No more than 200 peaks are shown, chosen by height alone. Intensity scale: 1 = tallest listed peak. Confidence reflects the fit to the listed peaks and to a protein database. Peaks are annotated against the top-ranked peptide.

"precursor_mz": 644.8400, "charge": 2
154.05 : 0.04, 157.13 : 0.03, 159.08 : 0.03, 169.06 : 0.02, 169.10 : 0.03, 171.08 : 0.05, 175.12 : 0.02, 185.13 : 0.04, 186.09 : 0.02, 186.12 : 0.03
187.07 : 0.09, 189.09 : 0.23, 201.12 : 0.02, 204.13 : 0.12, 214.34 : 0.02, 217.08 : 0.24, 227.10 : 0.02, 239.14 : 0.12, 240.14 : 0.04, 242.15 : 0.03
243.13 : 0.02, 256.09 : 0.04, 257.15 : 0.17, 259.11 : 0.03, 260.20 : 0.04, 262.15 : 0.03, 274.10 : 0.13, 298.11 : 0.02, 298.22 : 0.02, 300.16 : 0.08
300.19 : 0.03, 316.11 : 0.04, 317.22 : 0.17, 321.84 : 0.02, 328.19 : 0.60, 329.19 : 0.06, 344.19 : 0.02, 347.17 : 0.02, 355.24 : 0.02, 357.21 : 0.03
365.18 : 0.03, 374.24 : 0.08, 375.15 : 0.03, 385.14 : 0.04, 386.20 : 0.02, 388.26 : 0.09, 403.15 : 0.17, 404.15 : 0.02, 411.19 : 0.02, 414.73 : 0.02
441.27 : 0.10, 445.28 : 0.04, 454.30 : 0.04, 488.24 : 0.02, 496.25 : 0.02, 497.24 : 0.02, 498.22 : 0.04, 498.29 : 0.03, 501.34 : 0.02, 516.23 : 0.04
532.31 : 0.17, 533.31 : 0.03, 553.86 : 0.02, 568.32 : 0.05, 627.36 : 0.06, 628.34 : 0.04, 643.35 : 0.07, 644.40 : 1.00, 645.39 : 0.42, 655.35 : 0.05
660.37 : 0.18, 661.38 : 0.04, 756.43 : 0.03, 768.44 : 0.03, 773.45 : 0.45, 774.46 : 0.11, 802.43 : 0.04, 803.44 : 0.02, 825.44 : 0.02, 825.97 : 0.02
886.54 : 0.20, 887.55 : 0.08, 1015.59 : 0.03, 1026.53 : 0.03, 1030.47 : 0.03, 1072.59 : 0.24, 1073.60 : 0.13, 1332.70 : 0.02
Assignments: 159.08 = int. SA | 169.06 = int. EG-H2O | 186.09 = int. AN | 187.07 = int. EG | 189.09 = a2+ | 217.08 = b2+ | 242.15 = int. LQ | 243.13 = int. EI | 256.09 = b3-H2O+ | 260.20 = y2+ | 274.10 = b3+ | 298.11 = int. EGE-H2O | 300.16 = int. GEI | 316.11 = int. EGE | 357.21 = y3-NH3+ | 374.24 = y3+ | 375.15 = a4+ | 385.14 = b4-H2O+ | 386.20 = int. SANL | 403.15 = b4+ | 404.15 = b4+ iso1 | 445.28 = y4+ | 488.24 = a5+ | 498.22 = b5-H2O+ | 516.23 = b5+ | 532.31 = y5+ | 533.31 = y5+ iso1 | 660.37 = y6+ | 661.38 = y6+ iso1 | 756.43 = y7-NH3+ | 773.45 = y7+ | 774.46 = y7+ iso1 | 886.54 = y8+ | 887.55 = y8+ iso1 | 1072.59 = y10+ | 1073.60 = y10+ iso1
Candidates, best first: {"SEGEILQSANLK": "99%"}
Precursor neutral mass: 1287.665 Da; Residues whose order the peaks leave open: S1-E2, L11-K12

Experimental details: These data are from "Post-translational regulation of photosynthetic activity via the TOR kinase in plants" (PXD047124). Source species: Nicotiana benthamiana. Experimental condition: material: leaf; treatment: biotin labelling; extract: streptavidin enrichment of biotinylated proteins. Digestion: trypsin. Precursors were fragmented using HCD; instrument: Q Exactive.